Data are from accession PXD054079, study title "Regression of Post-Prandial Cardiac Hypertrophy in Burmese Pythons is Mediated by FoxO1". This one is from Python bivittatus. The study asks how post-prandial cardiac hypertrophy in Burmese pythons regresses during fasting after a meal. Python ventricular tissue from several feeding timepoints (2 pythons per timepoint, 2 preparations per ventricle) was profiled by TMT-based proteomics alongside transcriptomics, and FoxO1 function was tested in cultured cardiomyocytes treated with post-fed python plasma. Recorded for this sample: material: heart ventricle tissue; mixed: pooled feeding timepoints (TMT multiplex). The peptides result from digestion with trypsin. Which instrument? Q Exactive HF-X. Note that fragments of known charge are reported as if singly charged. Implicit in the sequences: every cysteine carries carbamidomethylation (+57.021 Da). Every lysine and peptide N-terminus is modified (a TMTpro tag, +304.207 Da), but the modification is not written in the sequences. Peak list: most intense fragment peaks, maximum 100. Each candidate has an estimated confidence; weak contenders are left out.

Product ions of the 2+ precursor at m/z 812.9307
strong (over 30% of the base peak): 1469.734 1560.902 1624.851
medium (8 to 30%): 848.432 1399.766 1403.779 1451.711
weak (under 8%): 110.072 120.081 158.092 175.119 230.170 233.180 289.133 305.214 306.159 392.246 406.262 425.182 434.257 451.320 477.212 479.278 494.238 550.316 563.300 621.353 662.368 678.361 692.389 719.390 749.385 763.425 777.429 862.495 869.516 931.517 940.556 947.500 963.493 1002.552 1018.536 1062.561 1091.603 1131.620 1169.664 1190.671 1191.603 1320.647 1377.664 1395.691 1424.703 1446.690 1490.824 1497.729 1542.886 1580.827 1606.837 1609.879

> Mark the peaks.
{"y1 +R": 175.119, "y2 +M": 306.159, "y4 +ST": 494.238, "y6 +AL": 678.361, "y7 +V": 777.429, "y9 +GE": 963.493, "y10 +V": 1062.561, "y11 +E": 1191.603, "b1 +E": 434.257, "b2 +E": 563.300, "b3 +V": 662.368, "b4 +G": 719.390, "b5 +E": 848.432, "b6 +V": 947.500, "b7 +A": 1018.536, "b8 +L": 1131.620, "y1-NH3": 158.092, "y2-NH3": 289.133, "y4-NH3": 477.212, "a1": 406.262, "p": 1624.851, "cleaved tag": 305.214}

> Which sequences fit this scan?
  EEVGEVALSTMR | near certain